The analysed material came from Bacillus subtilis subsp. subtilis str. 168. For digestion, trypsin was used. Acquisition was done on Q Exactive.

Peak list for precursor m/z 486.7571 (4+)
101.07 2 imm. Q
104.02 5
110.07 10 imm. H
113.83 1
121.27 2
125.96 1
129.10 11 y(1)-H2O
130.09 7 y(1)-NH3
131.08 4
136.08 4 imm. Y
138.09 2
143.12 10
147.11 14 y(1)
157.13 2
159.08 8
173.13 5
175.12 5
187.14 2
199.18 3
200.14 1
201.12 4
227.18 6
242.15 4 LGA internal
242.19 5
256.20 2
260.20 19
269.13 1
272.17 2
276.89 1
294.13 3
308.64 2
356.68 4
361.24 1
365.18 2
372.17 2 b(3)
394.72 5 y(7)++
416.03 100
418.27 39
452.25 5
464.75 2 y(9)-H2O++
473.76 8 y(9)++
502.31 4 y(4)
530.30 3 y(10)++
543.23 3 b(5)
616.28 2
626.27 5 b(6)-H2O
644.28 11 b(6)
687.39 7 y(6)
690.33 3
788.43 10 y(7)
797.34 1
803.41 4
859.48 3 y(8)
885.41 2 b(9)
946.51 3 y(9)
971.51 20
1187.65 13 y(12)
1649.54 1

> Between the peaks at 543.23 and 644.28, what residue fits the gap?
Subtraction gives 101.05, which matches the residue mass of threonine (T) (101.05).

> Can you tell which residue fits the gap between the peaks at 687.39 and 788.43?
The gap amounts to 101.04; the matching residue is threonine (T) at residue mass 101.05.

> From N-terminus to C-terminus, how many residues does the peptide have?
Peptide length = 19 residues.

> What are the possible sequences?
AYHGNTLGALSATGQAQRK
Assignment confidence: firm
Not ruled out: n/a

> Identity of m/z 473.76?
The ion y(9)++ accounts for m/z 473.76: the last 9 residues (SATGQAQRK), charge 2+.

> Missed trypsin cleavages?
1, on the C-terminal side of R18.